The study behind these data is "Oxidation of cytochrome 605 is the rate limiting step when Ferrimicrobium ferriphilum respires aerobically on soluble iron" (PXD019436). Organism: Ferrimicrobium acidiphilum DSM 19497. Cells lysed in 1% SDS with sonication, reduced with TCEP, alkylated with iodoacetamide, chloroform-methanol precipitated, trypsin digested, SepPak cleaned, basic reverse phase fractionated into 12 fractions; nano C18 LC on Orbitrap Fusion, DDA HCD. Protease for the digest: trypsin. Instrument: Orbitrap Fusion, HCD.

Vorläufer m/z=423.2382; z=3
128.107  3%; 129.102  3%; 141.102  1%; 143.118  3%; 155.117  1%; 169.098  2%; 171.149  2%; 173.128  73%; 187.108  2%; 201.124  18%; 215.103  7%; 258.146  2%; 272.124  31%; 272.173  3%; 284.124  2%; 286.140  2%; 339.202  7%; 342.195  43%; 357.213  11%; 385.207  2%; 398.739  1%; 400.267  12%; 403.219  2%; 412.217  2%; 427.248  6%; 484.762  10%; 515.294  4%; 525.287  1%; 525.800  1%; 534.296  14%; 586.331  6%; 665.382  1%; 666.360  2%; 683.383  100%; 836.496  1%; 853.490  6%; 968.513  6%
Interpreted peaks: 141.102: internal PA-CO, 169.098: internal PA, 173.128: a2, 187.108: internal VD-CO, 201.124: b2, 215.103: internal VD, 272.124: internal VDG, 272.173: y2, 284.124: internal PAD, 286.140: internal DGL, 339.202: internal GLPA, 342.195: y6++, 385.207: internal VDGL, 398.739: y7++, 400.267: y3, 412.217: internal PADK, 427.248: y8++, 484.762: y9++, 515.294: y4, 525.287: y10-H2O++, 534.296: y10++, 586.331: y5, 666.360: y6-NH3, 683.383: y6, 853.490: y8, 968.513: y9
Hits: {"TVVDGLPADKPR": "near certain, 99%"}
Mods: none; Formula: C55H94N16O18; Calculated monoisotopic mass: 1266.6932 Da; Bond coverage: 9 of 11; Protein: Queuine tRNA-ribosyltransferase (tgt, A0A0D8FYV2)